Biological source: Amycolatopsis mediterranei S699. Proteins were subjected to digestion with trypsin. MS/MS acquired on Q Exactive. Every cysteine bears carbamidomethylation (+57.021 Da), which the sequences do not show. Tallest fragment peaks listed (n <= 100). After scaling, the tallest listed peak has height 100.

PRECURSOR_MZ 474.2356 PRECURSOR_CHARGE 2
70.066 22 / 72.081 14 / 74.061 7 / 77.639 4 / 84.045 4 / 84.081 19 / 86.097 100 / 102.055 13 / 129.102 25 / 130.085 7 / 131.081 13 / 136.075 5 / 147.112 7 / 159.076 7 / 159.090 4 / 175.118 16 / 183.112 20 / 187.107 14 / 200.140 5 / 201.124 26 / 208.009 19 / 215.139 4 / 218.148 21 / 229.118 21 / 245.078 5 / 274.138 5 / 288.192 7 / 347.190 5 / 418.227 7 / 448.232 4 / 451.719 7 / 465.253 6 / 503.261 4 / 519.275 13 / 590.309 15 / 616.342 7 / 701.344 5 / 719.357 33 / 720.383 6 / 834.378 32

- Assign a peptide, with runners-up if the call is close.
  LDEATAEAK - 90%

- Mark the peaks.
  74.06 = immonium T; 84.05 = immonium E-H2O; 84.08 = immonium K-NH3; 86.10 = immonium L/I; 102.06 = immonium E; 129.10 = y1-H2O; 130.09 = y1-NH3; 147.11 = y1; 200.14 = y2-H2O; 201.12 = a2; 218.15 = y2; 229.12 = b2; 347.19 = y3; 418.23 = y4; 519.28 = y5; 590.31 = y6; 701.34 = y7-H2O; 719.36 = y7; 834.38 = y8

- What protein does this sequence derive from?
  Cell division protein DivIVA (RAM_41685, A0A9R0P5S6), residues 236 to 244.